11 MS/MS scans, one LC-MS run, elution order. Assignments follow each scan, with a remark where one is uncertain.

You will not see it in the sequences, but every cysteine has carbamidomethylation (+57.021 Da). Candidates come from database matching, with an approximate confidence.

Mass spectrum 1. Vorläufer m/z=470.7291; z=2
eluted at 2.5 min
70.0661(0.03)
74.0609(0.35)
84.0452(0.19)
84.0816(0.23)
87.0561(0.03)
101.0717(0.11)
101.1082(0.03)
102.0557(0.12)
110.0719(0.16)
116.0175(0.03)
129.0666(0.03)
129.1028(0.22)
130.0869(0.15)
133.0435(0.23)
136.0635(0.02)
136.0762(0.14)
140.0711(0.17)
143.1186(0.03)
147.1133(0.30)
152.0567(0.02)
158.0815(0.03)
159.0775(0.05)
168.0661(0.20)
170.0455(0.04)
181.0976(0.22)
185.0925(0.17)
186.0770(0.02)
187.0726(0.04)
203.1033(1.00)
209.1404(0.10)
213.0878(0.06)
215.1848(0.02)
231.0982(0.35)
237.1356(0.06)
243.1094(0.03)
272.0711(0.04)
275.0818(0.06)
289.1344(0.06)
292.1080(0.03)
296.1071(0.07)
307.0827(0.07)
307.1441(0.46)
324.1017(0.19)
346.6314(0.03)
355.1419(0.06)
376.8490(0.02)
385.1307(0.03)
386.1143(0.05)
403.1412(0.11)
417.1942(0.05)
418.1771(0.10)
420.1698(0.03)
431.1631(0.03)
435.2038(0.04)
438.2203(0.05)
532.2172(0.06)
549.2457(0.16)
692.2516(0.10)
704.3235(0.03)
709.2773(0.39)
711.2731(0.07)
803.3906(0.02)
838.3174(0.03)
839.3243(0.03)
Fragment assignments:
84.0452,imm E-H2O
84.0816,imm K-NH3
87.0561,imm N
101.0717,imm Q
101.1082,imm K
102.0557,imm E
110.0719,imm H
129.1028,y1-H2O
130.0869,y1-NH3
147.1133,y1
209.1404,a2
237.1356,b2
704.3235,y6
803.3906,y7
Assignment: HVEQNGEK
Chance of being right: 90%
Alternatives: none in contention
Protein match: Sorting nexin-27 (SNX27, Q96L92); Precursor neutral mass: 939.444 Da
Another precursor seems to contribute: TECNQCK (2+, m/z 470.19): b2 231.0982, y2 307.1441, y3 435.2038, y4 549.2457, y5 709.2773, y6 838.3174

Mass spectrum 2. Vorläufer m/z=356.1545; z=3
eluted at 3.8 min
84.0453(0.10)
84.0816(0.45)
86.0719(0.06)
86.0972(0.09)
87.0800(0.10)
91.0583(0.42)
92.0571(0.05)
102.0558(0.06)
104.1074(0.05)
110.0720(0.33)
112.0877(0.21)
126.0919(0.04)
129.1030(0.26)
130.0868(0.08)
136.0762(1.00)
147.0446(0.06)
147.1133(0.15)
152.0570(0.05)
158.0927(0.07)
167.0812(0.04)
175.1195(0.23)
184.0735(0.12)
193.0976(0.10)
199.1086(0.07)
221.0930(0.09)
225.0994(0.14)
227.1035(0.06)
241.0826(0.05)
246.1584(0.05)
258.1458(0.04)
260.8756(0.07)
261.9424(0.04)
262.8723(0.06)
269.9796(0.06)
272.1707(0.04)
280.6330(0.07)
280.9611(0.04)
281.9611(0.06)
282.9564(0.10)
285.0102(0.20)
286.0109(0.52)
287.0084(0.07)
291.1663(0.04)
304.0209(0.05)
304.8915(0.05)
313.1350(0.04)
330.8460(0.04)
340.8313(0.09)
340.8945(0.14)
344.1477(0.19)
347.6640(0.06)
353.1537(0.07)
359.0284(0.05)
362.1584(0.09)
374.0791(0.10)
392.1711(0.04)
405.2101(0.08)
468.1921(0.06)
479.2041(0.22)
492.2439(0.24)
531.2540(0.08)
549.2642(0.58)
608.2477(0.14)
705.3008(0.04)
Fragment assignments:
84.0453,imm E-H2O
102.0558,imm E
110.0720,imm H
112.0877,imm R-NH3
158.0927,y1-NH3
175.1195,y1
225.0994,b2
344.1477,b3-H2O
353.1537,y6++
362.1584,b3
392.1711,y3
479.2041,y4
608.2477,y5
705.3008,y6
Assignment: SHHPESGCR
Chance of being right: 99%
Alternatives: none in contention
Protein match: Ceramide-1-phosphate transfer protein (CPTP, Q5TA50); Precursor neutral mass: 1065.442 Da

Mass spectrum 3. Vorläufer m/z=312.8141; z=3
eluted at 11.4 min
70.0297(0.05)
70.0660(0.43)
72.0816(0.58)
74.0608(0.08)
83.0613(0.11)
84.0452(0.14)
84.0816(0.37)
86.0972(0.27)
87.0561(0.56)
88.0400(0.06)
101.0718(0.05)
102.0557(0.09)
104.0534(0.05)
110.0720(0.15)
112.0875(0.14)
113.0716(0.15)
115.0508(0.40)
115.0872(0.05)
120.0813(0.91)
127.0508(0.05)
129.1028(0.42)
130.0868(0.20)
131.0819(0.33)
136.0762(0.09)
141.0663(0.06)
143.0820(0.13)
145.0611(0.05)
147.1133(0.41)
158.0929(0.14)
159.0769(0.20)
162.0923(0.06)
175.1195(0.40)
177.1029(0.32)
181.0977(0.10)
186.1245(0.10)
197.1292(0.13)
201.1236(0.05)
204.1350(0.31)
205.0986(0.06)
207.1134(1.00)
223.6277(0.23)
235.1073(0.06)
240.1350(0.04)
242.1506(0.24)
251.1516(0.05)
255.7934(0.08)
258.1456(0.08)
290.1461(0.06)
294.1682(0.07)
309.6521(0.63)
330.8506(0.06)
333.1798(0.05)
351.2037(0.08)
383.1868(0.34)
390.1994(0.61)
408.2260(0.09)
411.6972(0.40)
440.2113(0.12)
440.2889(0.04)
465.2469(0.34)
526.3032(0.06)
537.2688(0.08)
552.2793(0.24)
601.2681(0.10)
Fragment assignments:
87.0561,a2
88.0400,imm D
112.0875,imm R-NH3
115.0508,b2
120.0813,imm F
158.0929,y1-NH3
175.1195,y1
223.6277,y3++
255.7934,y6+++
290.1461,y2
309.6521,y5++
383.1868,y6++
411.6972,y7++
440.2113,y8++
601.2681,y5-NH3
Assignment: GGGFGDRDR
Chance of being right: 99%
Alternatives: none in contention
Protein match: Probable ATP-dependent RNA helicase DDX17 (DDX17, Q92841); Precursor neutral mass: 935.420 Da

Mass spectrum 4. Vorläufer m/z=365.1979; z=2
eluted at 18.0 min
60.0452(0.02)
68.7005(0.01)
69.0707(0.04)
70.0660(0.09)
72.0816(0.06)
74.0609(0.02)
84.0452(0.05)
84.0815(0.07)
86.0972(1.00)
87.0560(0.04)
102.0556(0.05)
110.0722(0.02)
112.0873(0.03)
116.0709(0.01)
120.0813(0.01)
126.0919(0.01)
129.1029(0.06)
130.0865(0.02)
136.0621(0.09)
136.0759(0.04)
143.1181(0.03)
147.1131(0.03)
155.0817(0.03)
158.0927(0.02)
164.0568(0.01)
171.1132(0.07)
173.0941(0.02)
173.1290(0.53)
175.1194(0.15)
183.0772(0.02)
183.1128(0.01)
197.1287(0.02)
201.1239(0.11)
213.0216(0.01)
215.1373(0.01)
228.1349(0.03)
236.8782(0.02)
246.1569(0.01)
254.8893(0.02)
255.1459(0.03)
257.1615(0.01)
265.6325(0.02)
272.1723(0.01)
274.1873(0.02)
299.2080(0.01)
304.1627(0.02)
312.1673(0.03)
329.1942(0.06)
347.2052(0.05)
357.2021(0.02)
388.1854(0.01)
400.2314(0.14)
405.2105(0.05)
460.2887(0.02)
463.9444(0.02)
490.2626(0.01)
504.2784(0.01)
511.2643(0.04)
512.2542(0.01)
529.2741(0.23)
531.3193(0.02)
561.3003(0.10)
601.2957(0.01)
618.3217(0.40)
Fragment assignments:
60.0452,a1
70.0660,imm P
84.0452,imm E-H2O
86.0972,imm L/I
102.0556,imm E
112.0873,imm R-NH3
155.0817,internal-GP
158.0927,y1-NH3
173.1290,a2
175.1194,y1
183.1128,b2-H2O
201.1239,b2
255.1459,y2-NH3
272.1723,y2
312.1673,y3-NH3
329.1942,y3
400.2314,y4
511.2643,y5-H2O
529.2741,y5
Assignment: SLEAGPR
Chance of being right: 99%
Alternatives: none in contention
Protein match: Apolipoprotein B receptor (APOBR, Q0VD83); Precursor neutral mass: 728.381 Da

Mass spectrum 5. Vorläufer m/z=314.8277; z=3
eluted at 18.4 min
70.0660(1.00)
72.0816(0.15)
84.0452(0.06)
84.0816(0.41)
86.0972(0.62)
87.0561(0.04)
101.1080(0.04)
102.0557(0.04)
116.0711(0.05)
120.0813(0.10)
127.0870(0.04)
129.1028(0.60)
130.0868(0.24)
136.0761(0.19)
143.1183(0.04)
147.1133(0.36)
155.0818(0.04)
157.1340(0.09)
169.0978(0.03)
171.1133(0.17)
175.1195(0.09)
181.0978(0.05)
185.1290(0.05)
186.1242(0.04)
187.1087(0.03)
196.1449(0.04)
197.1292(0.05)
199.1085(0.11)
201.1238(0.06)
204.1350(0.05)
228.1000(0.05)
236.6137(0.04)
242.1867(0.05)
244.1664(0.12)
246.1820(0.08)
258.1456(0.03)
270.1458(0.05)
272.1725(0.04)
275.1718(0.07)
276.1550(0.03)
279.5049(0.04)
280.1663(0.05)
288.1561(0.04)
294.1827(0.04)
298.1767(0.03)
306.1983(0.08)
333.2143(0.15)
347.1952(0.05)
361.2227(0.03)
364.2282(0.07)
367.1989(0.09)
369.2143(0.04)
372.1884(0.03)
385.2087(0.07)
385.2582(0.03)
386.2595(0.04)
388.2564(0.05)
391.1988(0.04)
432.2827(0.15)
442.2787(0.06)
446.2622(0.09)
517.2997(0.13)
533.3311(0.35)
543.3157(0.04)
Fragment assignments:
84.0452,imm E-H2O
84.0816,imm K-NH3
87.0561,imm N
101.1080,a1
102.0557,imm E
120.0813,imm F
129.1028,y1-H2O
130.0868,y1-NH3
136.0761,imm Y
147.1133,y1
294.1827,y2
372.1884,b3
391.1988,y3-NH3
Assignment: KNEYNFK
Chance of being right: 70%
Alternatives: none in contention
Precursor neutral mass: 941.461 Da

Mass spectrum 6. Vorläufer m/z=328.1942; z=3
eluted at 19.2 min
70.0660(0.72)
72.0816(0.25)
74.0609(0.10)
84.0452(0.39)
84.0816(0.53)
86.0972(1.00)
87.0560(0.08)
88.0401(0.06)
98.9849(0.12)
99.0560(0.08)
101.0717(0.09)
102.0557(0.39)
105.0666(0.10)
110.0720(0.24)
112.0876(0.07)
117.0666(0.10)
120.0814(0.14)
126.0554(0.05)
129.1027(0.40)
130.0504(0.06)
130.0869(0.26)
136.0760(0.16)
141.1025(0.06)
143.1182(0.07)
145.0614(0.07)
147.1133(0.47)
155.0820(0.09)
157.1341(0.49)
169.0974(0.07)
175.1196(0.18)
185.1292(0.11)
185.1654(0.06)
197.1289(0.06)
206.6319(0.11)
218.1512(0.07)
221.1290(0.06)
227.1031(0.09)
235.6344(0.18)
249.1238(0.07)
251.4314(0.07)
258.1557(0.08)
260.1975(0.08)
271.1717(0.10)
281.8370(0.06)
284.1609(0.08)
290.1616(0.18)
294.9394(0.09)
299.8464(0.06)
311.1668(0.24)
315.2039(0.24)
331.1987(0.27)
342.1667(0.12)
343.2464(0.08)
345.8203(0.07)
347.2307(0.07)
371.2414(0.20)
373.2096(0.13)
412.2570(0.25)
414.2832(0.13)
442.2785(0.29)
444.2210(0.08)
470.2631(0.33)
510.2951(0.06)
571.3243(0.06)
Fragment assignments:
70.0660,imm P
74.0609,y1++
84.0452,imm E-H2O
84.0816,imm K-NH3
86.0972,imm L/I
102.0557,imm E
112.0876,imm R-NH3
129.1027,y1-H2O
130.0869,y1-NH3
147.1133,y1
206.6319,y4++
218.1512,y2
258.1557,b2
315.2039,y3
343.2464,a3
371.2414,b3
412.2570,y4
414.2832,a4
442.2785,b4
571.3243,b5
Assignment: RTLAEPPAK
Chance of being right: 99%
Alternatives: none in contention
Protein match: Nucleolar protein 6 (NOL6, Q9H6R4); Precursor neutral mass: 981.561 Da

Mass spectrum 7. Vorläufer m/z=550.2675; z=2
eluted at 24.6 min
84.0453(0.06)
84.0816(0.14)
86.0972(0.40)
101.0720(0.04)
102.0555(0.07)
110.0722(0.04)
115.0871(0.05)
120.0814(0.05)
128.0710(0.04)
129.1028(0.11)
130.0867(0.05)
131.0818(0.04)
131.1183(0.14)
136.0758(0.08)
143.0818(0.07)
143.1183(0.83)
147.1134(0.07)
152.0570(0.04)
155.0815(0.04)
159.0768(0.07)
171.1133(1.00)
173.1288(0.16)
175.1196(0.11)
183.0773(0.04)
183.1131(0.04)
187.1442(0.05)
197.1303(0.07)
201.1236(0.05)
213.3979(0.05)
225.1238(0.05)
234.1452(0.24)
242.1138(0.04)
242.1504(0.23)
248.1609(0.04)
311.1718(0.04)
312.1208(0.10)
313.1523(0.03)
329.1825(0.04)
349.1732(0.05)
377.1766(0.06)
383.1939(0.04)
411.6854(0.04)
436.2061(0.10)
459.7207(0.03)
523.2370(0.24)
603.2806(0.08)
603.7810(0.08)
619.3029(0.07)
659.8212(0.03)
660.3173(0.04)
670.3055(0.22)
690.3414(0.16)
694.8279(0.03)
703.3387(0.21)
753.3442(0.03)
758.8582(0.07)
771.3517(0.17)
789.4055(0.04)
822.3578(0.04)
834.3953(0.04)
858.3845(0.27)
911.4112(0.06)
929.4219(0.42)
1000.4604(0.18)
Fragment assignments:
84.0816,imm K-NH3
115.0871,internal-AA-CO
120.0814,imm F
129.1028,y1-H2O
130.0867,y1-NH3
131.0818,internal-AS-CO
143.0818,internal-AA
143.1183,a2
147.1134,y1
159.0768,internal-AS
171.1133,b2
234.1452,y2
242.1504,b3
311.1718,b4-H2O
329.1825,b4
349.1732,y3
377.1766,y7-H2O++
436.2061,y4
523.2370,y5
670.3055,y6
753.3442,y7-H2O
771.3517,y7
858.3845,y8
911.4112,y9-H2O
929.4219,y9
1000.4604,y10
Assignment: VAASTFSSDSK
Chance of being right: 99%
Alternatives: none in contention
Protein match: U3 small nucleolar RNA-associated protein 18 homolog (UTP18, Q9Y5J1); Precursor neutral mass: 1098.520 Da

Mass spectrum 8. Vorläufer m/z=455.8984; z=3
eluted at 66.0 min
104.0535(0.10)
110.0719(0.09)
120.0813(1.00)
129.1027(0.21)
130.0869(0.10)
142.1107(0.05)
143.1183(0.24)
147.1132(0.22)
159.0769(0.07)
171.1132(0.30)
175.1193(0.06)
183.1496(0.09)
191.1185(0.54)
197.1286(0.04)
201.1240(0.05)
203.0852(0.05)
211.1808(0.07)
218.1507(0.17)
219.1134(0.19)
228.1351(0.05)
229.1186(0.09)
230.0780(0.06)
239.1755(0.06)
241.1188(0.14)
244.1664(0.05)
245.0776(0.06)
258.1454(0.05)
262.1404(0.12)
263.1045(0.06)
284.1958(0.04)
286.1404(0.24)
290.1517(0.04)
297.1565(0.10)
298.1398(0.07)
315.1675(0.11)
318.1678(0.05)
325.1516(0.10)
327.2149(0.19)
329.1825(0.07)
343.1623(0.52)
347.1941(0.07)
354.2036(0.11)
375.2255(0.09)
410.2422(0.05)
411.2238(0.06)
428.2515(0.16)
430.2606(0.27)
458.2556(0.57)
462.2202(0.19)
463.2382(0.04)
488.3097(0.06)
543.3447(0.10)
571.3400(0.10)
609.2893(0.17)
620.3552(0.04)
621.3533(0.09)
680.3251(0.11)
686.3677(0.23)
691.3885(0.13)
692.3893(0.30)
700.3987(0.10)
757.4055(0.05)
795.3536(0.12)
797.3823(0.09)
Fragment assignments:
104.0535,imm M
120.0813,imm F
129.1027,y1-H2O
130.0869,y1-NH3
147.1132,y1
201.1240,y2-NH3
218.1507,y2
327.2149,b3
329.1825,y3-H2O
347.1941,y3
430.2606,a4
458.2556,b4
462.2202,y4
543.3447,a5
571.3400,b5
609.2893,y5
680.3251,y6
686.3677,b6
757.4055,b7
795.3536,y7
Assignment: RLGMIDAFDEAK
Chance of being right: 99%
Alternatives: none in contention
Protein match: Serpin B8 (SERPINB8, P50452); Precursor neutral mass: 1364.673 Da

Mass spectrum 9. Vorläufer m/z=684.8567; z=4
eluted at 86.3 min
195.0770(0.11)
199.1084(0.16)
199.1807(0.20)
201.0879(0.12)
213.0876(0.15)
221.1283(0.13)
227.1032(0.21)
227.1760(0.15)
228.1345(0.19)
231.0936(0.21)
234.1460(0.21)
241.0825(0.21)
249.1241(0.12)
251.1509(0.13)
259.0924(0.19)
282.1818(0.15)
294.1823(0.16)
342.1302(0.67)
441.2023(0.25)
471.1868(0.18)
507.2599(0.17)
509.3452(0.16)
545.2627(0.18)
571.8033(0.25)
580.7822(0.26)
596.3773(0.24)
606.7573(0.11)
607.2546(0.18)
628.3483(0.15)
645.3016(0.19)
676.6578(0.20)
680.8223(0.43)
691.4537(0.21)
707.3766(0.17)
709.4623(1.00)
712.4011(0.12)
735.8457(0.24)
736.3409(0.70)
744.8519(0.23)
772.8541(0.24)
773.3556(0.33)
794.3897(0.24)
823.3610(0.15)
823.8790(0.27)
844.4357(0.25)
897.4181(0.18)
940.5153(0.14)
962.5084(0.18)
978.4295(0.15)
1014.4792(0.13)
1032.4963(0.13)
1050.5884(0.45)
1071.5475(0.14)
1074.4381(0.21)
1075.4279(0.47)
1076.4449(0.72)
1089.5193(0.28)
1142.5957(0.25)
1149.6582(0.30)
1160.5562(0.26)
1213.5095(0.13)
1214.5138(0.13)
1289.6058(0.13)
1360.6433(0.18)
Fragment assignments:
199.1084,internal-PE-CO
201.0879,internal-AE
227.1032,internal-PE
228.1345,internal-VQ
234.1460,y2
282.1818,internal-PAL
342.1302,internal-PED
441.2023,internal-PEDV
507.2599,y4
509.3452,b5
545.2627,y10++
580.7822,y11++
596.3773,b6
645.3016,y12++
676.6578,y19+++
680.8223,y13++
691.4537,b7-H2O
707.3766,y6
709.4623,b7
735.8457,y14-H2O++
736.3409,y14-NH3++
744.8519,y14++
794.3897,y15++
844.4357,y7
1014.4792,y19++
1032.4963,y9
1050.5884,b10
1089.5193,y10
1149.6582,b11
1160.5562,y11
1289.6058,y12
1360.6433,y13
Assignment: KPALVSIPEDVVQAEAGGMHTVCLSK
Chance of being right: 99%
Alternatives: none in contention
Protein match: Regulator of chromosome condensation (RCC1, P18754); Precursor neutral mass: 2735.398 Da

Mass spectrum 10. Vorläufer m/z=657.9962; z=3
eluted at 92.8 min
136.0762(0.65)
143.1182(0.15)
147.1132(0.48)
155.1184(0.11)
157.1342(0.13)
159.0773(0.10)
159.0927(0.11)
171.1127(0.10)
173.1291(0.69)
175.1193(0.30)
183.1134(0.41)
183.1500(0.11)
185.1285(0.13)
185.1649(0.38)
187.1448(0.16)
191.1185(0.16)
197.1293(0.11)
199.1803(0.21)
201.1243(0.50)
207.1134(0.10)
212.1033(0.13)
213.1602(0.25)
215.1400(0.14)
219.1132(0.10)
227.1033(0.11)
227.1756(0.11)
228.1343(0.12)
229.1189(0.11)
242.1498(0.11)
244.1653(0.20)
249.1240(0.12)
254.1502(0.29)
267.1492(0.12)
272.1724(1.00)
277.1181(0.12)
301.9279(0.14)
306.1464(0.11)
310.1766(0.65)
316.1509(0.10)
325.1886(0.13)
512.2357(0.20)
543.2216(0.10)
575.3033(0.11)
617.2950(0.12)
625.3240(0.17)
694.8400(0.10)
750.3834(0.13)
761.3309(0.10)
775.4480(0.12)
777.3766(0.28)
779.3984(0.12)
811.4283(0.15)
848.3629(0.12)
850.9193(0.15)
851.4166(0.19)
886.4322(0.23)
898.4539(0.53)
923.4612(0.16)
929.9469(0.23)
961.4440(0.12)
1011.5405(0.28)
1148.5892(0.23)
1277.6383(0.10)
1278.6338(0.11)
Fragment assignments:
136.0762,imm Y
147.1132,y1
159.0773,internal-SA
173.1291,a2
183.1134,b2-H2O
185.1649,internal-VL-CO
191.1185,internal-AF-CO
201.1243,b2
213.1602,internal-VL
219.1132,internal-AF
244.1653,a3
249.1240,internal-FE-CO
254.1502,b3-H2O
277.1181,internal-FE
306.1464,internal-SAF
310.1766,y2
316.1509,internal-LSD
512.2357,y4
543.2216,internal-FEEH
625.3240,y5
694.8400,y12-H2O++
777.3766,y13++
811.4283,y7
850.9193,y14++
851.4166,y14++ isotope
886.4322,y15++
898.4539,y8
929.9469,y16++
961.4440,b8
1011.5405,y9
1148.5892,y10
1277.6383,y11
1278.6338,y11 isotope
Assignment: LSAFFEEHISSVLSDYK
Chance of being right: 99%
Alternatives: none in contention
Protein match: PH-interacting protein (PHIP, Q8WWQ0); Precursor neutral mass: 1970.967 Da

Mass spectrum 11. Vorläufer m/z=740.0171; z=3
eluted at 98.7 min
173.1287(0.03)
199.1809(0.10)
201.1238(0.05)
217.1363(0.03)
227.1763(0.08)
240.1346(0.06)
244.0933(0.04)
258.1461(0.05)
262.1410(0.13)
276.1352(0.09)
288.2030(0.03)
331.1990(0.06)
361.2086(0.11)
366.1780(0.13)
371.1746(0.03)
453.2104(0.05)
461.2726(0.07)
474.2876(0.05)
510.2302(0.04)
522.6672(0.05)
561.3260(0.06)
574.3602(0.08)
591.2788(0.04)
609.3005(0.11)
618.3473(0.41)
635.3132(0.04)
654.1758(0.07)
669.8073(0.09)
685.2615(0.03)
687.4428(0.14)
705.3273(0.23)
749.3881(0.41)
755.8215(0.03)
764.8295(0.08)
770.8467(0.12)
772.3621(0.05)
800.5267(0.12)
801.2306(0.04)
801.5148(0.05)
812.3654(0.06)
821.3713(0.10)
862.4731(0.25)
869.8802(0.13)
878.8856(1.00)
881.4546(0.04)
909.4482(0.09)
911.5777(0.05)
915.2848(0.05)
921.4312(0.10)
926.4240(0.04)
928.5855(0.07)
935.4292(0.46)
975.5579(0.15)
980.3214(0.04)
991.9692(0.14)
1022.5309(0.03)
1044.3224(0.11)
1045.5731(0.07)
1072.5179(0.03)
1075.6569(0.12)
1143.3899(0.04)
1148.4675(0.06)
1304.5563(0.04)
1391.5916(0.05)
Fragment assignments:
461.2726,y4
574.3602,y5
654.1758,b5
687.4428,y6
800.5267,y7
801.2306,b6
915.2848,b7
928.5855,y8
1044.3224,b8
1075.6569,y9
1143.3899,b9
Assignment: M[Oxidation]EM[Oxidation]DDFNEVFQILLNTVK
Chance of being right: 90%
Alternatives: none in contention
Protein match: Protein diaphanous homolog 1 (DIAPH1, O60610); Precursor neutral mass: 2217.029 Da

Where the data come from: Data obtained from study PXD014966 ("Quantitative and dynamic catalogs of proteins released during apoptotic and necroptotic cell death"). The analysed material came from Homo sapiens. Sample details: time: 7 h; method: label-free. The proteins had been digested by trypsin. The peptide ions were fragmented by HCD.